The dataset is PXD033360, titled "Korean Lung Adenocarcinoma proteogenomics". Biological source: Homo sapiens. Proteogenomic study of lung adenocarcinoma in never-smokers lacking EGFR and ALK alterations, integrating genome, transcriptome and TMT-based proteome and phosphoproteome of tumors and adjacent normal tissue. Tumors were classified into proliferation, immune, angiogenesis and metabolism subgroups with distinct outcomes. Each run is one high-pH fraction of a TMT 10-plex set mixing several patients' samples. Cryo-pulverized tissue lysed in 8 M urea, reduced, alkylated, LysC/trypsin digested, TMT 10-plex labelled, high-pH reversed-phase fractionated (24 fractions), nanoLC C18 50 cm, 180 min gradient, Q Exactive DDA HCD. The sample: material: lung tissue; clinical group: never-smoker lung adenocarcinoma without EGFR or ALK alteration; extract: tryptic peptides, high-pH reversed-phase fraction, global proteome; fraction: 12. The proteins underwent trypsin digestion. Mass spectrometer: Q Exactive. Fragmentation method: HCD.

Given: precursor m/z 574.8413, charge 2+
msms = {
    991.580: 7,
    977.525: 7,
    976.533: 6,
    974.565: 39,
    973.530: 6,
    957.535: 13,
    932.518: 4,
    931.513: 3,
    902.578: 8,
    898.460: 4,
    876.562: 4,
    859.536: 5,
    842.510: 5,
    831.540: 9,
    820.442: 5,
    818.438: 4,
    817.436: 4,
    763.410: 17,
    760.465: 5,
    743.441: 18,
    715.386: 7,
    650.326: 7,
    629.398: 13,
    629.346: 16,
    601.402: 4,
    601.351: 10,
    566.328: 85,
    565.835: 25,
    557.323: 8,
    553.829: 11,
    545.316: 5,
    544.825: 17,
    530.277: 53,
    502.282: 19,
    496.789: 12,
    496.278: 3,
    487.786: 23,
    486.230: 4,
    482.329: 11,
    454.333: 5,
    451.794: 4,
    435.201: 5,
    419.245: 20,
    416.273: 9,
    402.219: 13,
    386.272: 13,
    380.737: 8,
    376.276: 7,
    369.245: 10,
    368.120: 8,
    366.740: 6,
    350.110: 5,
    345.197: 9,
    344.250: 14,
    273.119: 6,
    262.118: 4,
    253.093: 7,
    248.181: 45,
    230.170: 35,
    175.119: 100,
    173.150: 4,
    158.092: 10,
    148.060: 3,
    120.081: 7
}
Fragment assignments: {"175.119": "y1", "650.326": "y5", "763.410": "y6", "386.272": "b1", "760.465": "b4", "380.737": "b4++", "859.536": "b5", "974.565": "b6", "487.786": "b6++", "158.092": "y1-NH3", "273.119": "y2-NH3", "486.230": "y4-NH3", "482.329": "b2-NH3", "629.398": "b3-NH3", "743.441": "b4-NH3", "842.510": "b5-NH3", "957.535": "b6-NH3", "831.540": "a5", "565.835": "p-H2O++", "566.328": "p-NH3++", "262.118": "int(FN)", "120.081": "imm(F)", "230.170": "tag ion"}
Potential peptides:
  (+229.16)-RLFNVDR, probable, 95%
Formula: C48[13C]4H86N15[15N]O13
Mass error: +1.4 ppm
Share of listed intensity explained: 53%
Backbone bonds with an ion: 5 of 6
Protein: Proteasome subunit alpha type-3 (PSMA3, P25788)
Position in protein: 66-72
Observed mass: 1147.668 Da
Residues whose order the peaks leave open: F3-N4